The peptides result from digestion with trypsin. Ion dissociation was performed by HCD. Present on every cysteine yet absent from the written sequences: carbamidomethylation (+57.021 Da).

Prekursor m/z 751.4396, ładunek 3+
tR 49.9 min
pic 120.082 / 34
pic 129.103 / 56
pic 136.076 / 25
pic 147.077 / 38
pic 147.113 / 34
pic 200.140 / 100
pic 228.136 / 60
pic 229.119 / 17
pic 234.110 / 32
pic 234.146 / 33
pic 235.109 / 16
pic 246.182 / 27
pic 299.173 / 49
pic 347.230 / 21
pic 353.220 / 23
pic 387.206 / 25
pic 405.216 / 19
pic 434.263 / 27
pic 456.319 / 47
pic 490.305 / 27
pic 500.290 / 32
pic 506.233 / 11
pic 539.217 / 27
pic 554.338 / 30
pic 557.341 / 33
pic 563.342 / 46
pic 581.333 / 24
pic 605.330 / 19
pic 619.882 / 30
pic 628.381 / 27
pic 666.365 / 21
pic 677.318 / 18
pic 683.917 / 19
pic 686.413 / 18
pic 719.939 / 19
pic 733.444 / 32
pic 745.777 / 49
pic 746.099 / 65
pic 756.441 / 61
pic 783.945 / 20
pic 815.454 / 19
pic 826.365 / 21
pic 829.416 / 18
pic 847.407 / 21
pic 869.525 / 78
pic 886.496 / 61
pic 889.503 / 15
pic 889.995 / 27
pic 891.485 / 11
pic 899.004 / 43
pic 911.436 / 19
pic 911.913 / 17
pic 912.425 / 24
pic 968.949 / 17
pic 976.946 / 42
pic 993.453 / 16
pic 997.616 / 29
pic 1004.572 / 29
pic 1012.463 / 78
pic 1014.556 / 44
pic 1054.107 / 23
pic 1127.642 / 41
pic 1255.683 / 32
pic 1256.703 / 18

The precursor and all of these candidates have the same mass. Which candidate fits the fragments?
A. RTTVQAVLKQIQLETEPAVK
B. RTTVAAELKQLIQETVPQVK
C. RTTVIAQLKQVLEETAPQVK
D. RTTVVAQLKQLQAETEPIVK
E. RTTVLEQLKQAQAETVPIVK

Option D. Matched b and y ions: 13 for A, 2 for B, 4 for C, 19 for D and 4 for E.

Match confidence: 99%
Assigned peaks:
m/z 129.103: y(1)-H2O
m/z 147.113: y(1)
m/z 246.182: y(2)
m/z 299.173: internal-VAQ
m/z 456.319: y(4)
m/z 490.305: b(9)-H2O++
m/z 554.338: b(10)-H2O++
m/z 557.341: b(5)
m/z 563.342: b(10)++
m/z 619.882: b(11)++
m/z 628.381: b(6)
m/z 683.917: b(12)++
m/z 686.413: y(6)
m/z 745.777: parent-NH3+++
m/z 756.441: b(7)
m/z 783.945: b(14)++
m/z 815.454: y(7)
m/z 869.525: b(8)
m/z 886.496: y(8)
m/z 889.503: y(16)-NH3++
m/z 889.995: b(16)-H2O++
m/z 899.004: b(16)++
m/z 997.616: b(9)
m/z 1014.556: y(9)
m/z 1127.642: y(10)
m/z 1255.683: y(11)